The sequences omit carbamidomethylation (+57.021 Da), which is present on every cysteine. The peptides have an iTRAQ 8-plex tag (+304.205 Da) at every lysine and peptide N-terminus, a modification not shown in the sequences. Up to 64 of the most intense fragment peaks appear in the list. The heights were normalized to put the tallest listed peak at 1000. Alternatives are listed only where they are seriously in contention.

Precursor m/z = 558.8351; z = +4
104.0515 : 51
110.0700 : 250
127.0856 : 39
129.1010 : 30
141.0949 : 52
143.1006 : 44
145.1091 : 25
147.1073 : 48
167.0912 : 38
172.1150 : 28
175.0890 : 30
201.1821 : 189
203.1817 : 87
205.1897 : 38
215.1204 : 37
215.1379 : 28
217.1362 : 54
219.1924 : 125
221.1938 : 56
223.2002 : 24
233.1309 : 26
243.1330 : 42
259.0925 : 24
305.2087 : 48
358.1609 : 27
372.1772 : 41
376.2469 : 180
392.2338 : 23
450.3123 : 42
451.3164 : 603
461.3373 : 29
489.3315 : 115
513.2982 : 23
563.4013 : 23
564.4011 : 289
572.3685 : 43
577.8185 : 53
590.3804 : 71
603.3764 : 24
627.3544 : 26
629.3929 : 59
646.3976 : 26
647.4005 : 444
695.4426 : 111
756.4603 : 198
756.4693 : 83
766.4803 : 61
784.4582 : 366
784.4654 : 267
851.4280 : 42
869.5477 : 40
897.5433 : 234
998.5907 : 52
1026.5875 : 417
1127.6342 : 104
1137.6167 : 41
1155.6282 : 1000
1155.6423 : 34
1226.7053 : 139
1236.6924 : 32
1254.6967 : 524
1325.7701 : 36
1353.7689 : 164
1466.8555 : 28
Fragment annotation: imm M at 104.05; imm H at 110.07; internal-LT at 215.14; internal-LE at 243.13; internal-EE at 259.09; internal-EEV at 358.16; internal-LEE at 372.18; b1 at 376.25; y1 at 451.32; a2 at 461.34; b2 at 489.33; y2 at 564.40; b3-H2O at 572.37; b3 at 590.38; b4-H2O at 629.39; b4 at 647.40; y3 at 695.44; a5 at 756.47; y4 at 766.48; b5 at 784.47; a6 at 869.55; b6 at 897.54; a7 at 998.59; b7 at 1026.59; a8 at 1127.63; b8-H2O at 1137.62; b8 at 1155.63; a9 at 1226.71; b9-H2O at 1236.69; b9 at 1254.70; a10 at 1325.77; b10 at 1353.77; b11 at 1466.86
Match: ALTGHLEEVVLAMLK (confident, 99%)
PTMs: only the fixed ones | Formula: C87[13C]14H174N24[15N]2O27S | Theoretical neutral mass: 2231.3173 Da | Error: -2.7 ppm | Intensity explained: 75% | Bond coverage: 14 of 14 | Source protein: Annexin A1 (Anxa1, P10107)

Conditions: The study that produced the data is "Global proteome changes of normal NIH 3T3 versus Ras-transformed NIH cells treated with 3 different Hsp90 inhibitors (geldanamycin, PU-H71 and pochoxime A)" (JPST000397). The sample was taken from Mus musculus. Sample details: material: cultured fibroblast cells; time: 24 h treatment; medium: DMEM with 10% fetal bovine serum; mixed in run: normal NIH-3T3 and Ras-transformed NIH-3T3 cells treated with vehicle (DMSO), geldanamycin, PU-H71 or pochoxime A. The protease here was trypsin. These spectra were measured on TripleTOF 5600.